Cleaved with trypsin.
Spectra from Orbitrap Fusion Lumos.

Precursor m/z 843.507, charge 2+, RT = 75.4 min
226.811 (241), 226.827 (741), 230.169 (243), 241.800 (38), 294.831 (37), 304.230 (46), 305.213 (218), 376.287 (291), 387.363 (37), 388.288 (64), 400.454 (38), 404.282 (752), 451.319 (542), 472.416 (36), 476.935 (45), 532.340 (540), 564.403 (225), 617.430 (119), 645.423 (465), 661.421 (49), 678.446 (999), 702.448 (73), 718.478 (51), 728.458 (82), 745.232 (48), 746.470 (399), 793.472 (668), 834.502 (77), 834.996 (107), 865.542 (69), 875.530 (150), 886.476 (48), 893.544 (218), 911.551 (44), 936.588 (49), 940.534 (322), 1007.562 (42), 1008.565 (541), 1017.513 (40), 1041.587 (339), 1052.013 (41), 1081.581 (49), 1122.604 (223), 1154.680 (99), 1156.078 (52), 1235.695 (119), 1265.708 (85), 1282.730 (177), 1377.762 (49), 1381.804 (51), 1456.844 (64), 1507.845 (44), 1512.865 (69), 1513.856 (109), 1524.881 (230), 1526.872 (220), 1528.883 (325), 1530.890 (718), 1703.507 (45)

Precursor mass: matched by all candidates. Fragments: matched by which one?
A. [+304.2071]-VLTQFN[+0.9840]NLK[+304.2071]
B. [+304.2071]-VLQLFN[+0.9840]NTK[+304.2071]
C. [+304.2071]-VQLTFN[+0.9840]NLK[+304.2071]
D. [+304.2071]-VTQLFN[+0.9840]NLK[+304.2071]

Candidate C.

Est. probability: 90%
Lower-ranked matches: [+304.2071]-VQITFN[+0.9840]NLK[+304.2071], 5%
Assignments, taking the likeliest candidate:
305.213  tag ion
376.287  a1
404.282  b1
451.319  y1
532.340  b2
564.403  y2
617.430  a3
645.423  b3
661.421  y3-NH3
678.446  y3
718.478  a4
728.458  b4-H2O
746.470  b4
793.472  y4
834.502  precursor-H2O++
834.996  precursor-NH3++
865.542  a5
875.530  b5-H2O
893.544  b5
940.534  y5
1008.565  b6
1041.587  y6
1122.604  b7
1154.680  y7
1235.695  b8
1265.708  y8-NH3
1282.730  y8